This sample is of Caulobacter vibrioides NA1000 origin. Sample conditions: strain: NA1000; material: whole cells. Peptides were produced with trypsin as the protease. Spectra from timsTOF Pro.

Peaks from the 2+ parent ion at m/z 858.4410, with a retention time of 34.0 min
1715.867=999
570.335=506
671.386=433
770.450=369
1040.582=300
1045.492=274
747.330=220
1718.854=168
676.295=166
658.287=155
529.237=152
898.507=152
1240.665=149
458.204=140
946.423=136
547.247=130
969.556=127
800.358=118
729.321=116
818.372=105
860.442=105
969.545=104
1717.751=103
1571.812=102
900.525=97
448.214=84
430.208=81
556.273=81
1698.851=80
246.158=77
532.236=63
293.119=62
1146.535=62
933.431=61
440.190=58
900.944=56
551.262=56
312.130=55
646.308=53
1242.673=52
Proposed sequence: SGPSFAEAAQVTPQVAR 0.99
Formula: C74H118N22O25
Calculated monoisotopic mass: 1714.8638 Da
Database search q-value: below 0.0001
Protein match: Multidrug resistance protein A, efflux pump (CCNA_03830, A0A0H3CCL9)
Residues whose order the peaks leave open: S1-G2, P3-F5, P13-V15, A16-R17
Annotated peaks: 246.158 (y2); 458.204 (b5-H2O); 529.237 (b6-H2O); 532.236 (int PSFAE); 547.247 (b6); 570.335 (y5); 658.287 (b7-H2O); 671.386 (y6); 676.295 (b7); 729.321 (b8-H2O); 747.330 (b8); 770.450 (y7); 800.358 (b9-H2O); 818.372 (b9); 898.507 (y8); 946.423 (b10); 969.545 (y9); 1040.582 (y10); 1045.492 (b11); 1146.535 (b12); 1240.665 (y12); 1571.812 (y15); 1715.867 (precursor)